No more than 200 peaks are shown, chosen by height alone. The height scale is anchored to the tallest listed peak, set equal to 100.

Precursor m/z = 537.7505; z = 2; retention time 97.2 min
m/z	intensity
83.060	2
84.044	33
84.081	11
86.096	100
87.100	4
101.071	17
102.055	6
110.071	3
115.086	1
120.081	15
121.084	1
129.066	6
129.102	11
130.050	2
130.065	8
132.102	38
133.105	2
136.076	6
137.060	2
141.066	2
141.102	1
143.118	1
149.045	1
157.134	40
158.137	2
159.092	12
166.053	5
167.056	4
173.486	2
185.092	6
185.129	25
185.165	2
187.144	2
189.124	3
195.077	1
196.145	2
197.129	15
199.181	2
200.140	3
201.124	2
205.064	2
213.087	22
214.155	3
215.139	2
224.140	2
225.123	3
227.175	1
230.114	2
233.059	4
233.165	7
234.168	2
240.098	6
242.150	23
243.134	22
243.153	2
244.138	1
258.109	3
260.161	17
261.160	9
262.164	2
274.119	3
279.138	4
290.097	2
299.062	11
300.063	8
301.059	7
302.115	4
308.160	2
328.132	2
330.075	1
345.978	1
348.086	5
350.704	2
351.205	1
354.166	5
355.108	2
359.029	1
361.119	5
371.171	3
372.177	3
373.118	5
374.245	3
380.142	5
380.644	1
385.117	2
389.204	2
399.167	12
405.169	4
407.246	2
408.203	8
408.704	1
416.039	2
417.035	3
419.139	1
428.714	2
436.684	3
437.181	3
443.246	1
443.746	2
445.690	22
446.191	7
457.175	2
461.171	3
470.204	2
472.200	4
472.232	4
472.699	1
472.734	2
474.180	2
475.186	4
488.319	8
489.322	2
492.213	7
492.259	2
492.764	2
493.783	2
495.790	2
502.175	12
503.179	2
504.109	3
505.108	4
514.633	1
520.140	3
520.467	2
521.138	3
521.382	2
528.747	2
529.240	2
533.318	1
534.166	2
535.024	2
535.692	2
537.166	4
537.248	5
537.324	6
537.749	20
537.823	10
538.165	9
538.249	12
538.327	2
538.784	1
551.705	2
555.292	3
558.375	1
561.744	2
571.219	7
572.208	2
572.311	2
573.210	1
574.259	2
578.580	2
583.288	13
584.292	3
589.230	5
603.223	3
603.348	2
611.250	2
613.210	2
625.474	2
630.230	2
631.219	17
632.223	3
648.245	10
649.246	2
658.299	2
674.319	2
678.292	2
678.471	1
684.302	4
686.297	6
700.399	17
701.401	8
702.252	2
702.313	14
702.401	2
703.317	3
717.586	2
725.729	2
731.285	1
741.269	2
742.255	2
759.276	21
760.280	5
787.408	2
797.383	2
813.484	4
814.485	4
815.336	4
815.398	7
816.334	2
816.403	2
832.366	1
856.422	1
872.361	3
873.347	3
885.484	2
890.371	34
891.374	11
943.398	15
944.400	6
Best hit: ALPDWCEQL
Est. probability: 99%
Mods: none; Calculated monoisotopic mass: 1073.4852 Da; Intensity explained: 50%; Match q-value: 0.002; Protein: E3 ubiquitin-protein ligase HECTD1 (HECTD1, Q9ULT8); Residues: 2059-2067; Protein's organism: Homo sapiens
Explained peaks: 84.044 E-H2O immonium; 86.096 L/I immonium; 87.100 L/I immonium isotope; 101.071 Q immonium; 102.055 E immonium; 132.102 y1+; 133.105 y1+ isotope; 157.134 a2+; 158.137 a2+ isotope; 159.092 W immonium; 185.129 b2+; 242.150 y2-H2O+; 243.134 y2-NH3+; 243.153 y2-H2O+ isotope; 244.138 y2-NH3+ isotope; 260.161 y2+; 361.119 internal CEQ; 389.204 y3+; 399.167 internal PDW; 419.139 internal WCE; 475.186 y4-NH3+; 492.213 y4+; 502.175 internal PDWC; 503.179 internal PDWC isotope; 528.747 prec-H2O++; 529.240 prec-NH3++; 534.166 internal DWCE; 537.749 prec++; 538.249 prec++ isotope; 555.292 a5+; 583.288 b5+; 584.292 b5+ isotope; 631.219 internal PDWCE; 632.223 internal PDWCE isotope; 658.299 a6+; 678.292 y5+; 686.297 b6+; 759.276 internal PDWCEQ; 760.280 internal PDWCEQ isotope; 815.336 b7+; 816.334 b7+ isotope; 872.361 y7-H2O+; 873.347 y7-NH3+; 890.371 y7+; 891.374 y7+ isotope; 943.398 b8+; 944.400 b8+ isotope

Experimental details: The specimen is from Homo sapiens. Conditions of this sample: run type: fraction series; strain: SK-N-MC expressing HLA-A*02:01; material: cells; health: Ewing sarcoma; treatment: interferon gamma; dose: 100 IU/mL; time: 24 h; extract: HLA class I peptides (bb7.2 immunoprecipitation); fraction: 10. The peptides were not produced by a protease digestion step. These are HCD spectra acquired on Orbitrap Fusion.